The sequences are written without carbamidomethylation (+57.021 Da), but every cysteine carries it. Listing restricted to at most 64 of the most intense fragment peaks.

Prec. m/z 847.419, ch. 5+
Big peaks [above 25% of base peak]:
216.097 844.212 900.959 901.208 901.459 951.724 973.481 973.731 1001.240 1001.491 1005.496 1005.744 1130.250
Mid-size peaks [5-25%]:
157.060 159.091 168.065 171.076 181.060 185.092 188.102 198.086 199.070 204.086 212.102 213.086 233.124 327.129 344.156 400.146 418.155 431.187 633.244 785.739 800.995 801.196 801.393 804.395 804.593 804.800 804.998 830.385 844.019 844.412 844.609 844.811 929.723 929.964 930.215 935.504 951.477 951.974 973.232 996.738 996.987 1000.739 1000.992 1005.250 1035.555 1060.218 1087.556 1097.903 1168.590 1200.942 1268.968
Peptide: SQQSSDPDPNCVDRPVEGYLAVAVVRRSDTSLTWNSVK, 0.60
Annotated peaks:
159.09 imm W
188.10 a2
198.09 b2-H2O
199.07 b2-NH3
216.10 b2
327.13 b3-NH3
344.16 b3
431.19 b4
633.24 b6
804.40 y36⁵⁺
804.59 y36⁵⁺ M+1
804.80 y36⁵⁺ M+2
805.00 y36⁵⁺ M+3
1097.90 y29³⁺
1130.25 y30³⁺
1168.59 y31³⁺
1200.94 y32³⁺

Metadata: Digestion of the proteins employed trypsin. These are HCD spectra.